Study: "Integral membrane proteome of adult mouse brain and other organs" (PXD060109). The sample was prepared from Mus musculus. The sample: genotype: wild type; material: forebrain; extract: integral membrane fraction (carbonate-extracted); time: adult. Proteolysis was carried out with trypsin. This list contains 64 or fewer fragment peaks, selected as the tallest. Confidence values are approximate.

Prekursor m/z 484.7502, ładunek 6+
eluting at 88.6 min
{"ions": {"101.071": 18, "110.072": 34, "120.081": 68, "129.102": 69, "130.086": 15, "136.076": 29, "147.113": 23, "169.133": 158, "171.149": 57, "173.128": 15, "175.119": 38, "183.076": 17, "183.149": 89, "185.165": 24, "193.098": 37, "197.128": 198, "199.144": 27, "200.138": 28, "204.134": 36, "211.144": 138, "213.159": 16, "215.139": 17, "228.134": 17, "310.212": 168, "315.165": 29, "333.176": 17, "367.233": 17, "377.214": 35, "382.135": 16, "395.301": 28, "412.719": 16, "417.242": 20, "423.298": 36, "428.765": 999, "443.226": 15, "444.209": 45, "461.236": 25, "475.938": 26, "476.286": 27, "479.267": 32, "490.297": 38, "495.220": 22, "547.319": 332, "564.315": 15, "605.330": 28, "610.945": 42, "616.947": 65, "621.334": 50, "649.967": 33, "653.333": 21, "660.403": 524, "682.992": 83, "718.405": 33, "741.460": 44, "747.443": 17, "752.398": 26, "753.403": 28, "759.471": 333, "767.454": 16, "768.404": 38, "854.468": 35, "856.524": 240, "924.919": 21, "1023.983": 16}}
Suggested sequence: VVEINHEDLGHDHVSHLDILAVQEGK, 0.60
Peak assignments:
101.071,imm. Q
110.072,imm. H
129.102,y1-18
130.086,y1-17
147.113,y1
171.149,a2
199.144,b2
204.134,y2
315.165,y3-18
333.176,y3
443.226,y4-18
444.209,y4-17
461.236,y4
682.992,b18(3+)
1023.983,b18(2+)
Further peaks fit a co-eluting peptide: IPVLGLTTR, charge 2, m/z 485.31; its peaks: y1 175.119, b2 211.144, b3 310.212, y3 377.214, b4 423.298, y4 490.297, y5 547.319, y6 660.403, y7 759.471, y8 856.524